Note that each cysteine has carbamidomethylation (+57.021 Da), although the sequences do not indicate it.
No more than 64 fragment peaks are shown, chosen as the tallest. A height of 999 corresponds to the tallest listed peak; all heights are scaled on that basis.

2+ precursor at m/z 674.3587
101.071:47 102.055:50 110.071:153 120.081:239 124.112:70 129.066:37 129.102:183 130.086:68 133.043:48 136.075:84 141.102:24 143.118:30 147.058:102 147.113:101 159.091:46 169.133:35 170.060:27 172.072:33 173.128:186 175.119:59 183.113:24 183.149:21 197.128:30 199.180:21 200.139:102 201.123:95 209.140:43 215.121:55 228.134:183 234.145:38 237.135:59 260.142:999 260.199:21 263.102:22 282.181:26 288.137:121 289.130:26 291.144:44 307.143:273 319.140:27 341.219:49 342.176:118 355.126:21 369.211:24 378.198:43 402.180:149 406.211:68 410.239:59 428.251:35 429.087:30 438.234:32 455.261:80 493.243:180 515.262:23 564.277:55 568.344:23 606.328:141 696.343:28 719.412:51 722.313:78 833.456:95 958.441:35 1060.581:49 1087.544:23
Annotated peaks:
y1 +K	147.113
y2 +C	307.143
y3 +V	406.211
y4 +S	493.243
y5 +L	606.328
y6 +I	719.412
y7 +N	833.456
y9 +NI	1060.581
b2 +[+43.0058]-MI	288.137
b3 +N	402.180
b4 +I	515.262
y1-H2O	129.102
y1-NH3	130.086
y2-H2O	289.130
a1	147.058
a2	260.142
internal LS-CO	173.128
internal LS-H2O	183.113
internal IN-CO	200.139
internal LS	201.123
internal IN	228.134
internal INI	341.219
internal NIN	342.176
internal NILS	428.251
internal ININ	455.261
imm(C(cam))	133.043
Likeliest peptide: [+43.0058]-MININILSVCK, probability 99%
PTMs: carbamylation on the N-terminus; Precursor error: -1.6 ppm; Matched intensity: 66%; Cleavages seen: 9 of 10; From protein: Very-long-chain 3-oxoacyl-CoA reductase (HSD17B12, Q53GQ0); Protein positions: 157-167; Precursor neutral mass: 1346.703 Da; Stretches of unproven order: M1-I2

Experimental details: The sample is from Homo sapiens. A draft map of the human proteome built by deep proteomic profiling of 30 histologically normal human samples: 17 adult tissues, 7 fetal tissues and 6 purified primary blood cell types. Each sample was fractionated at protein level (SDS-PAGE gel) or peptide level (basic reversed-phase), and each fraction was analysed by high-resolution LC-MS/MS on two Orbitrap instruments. Sample details: clinical group: histologically normal; time: fetal; material: liver; extract: SDS-PAGE gel protein fractionation; method: gel fractionation, LTQ Orbitrap Velos; fraction: 16. Proteolysis was carried out with trypsin. Ion dissociation was performed by HCD.